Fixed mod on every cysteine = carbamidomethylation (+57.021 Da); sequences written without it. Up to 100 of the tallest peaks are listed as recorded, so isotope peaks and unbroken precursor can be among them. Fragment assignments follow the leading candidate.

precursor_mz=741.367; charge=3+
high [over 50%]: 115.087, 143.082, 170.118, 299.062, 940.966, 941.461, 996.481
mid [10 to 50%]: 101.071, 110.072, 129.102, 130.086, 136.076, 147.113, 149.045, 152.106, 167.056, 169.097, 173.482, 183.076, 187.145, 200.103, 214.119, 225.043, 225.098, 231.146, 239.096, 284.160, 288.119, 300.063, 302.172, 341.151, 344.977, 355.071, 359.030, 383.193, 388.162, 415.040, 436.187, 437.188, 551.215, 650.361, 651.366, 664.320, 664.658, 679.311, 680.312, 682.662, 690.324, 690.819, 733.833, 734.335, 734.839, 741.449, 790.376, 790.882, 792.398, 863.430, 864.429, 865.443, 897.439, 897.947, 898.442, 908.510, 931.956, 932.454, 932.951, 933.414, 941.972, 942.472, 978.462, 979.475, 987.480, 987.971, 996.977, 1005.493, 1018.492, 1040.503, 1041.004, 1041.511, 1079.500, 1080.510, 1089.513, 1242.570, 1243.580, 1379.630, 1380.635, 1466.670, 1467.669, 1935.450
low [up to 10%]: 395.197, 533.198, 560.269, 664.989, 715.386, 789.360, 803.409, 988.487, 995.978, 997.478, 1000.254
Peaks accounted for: [(147.11, "y1 +K"), (436.19, "y3 +CE"), (551.22, "y4 +D"), (679.31, "y5 +K"), (792.40, "y6 +I"), (863.43, "y7 +A"), (978.46, "y8 +D"), (1079.50, "y9 +T"), (1242.57, "y10 +Y"), (1379.63, "y11 +H"), (690.32, "y11++"), (1466.67, "y12 +S"), (733.83, "y12++"), (790.38, "y13++ +L"), (897.44, "y14++ +K(+86.04)"), (940.97, "y15++ +S"), (1040.50, "y17++ +AQ"), (143.08, "b2 +AA"), (214.12, "b3 +A"), (129.10, "y1-H2O"), (130.09, "y1-NH3"), (533.20, "y4-H2O"), (931.96, "y15-H2O++"), (932.45, "y15-NH3++"), (995.98, "y16-H2O++"), (996.48, "y16-NH3++"), (115.09, "a2"), (200.10, "int AQ"), (225.10, "int SH"), (284.16, "int SK(+86.04)-H2O"), (288.12, "int TDA"), (302.17, "int SK(+86.04)"), (388.16, "int SHY"), (101.07, "immonium Q"), (110.07, "immonium H"), (136.08, "immonium Y"), (437.19, "y3 13C"), (680.31, "y5 13C"), (690.82, "y11++ 13C"), (734.34, "y12++ 13C"), (734.84, "y12++ 13C2"), (790.88, "y13++ 13C"), (864.43, "y7 13C"), (897.95, "y14++ 13C"), (898.44, "y14++ 13C2"), (932.95, "y15-NH3++ 13C"), (941.46, "y15++ 13C"), (996.98, "y16-NH3++ 13C"), (997.48, "y16-NH3++ 13C2"), (1041.00, "y17++ 13C"), (1041.51, "y17++ 13C2"), (1080.51, "y9 13C"), (1243.58, "y10 13C"), (1380.64, "y11 13C"), (1467.67, "y12 13C")]
Ranking:
- AAAQSK(+86.04)LSHYTDAIKDCEK	90%
Formula: C94H152N26O34S
Share of listed intensity explained: 63%
Backbone bonds with an ion: 16 of 18
Source protein: Small glutamine-rich tetratricopeptide repeat-containing protein beta (Sgtb, Q8VD33)
Neutral mass: 2221.079 Da

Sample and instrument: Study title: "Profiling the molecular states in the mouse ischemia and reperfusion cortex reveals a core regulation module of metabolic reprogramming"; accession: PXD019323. organism=Mus musculus. Digestion enzyme: trypsin. Run on Q Exactive Plus, fragmented with HCD.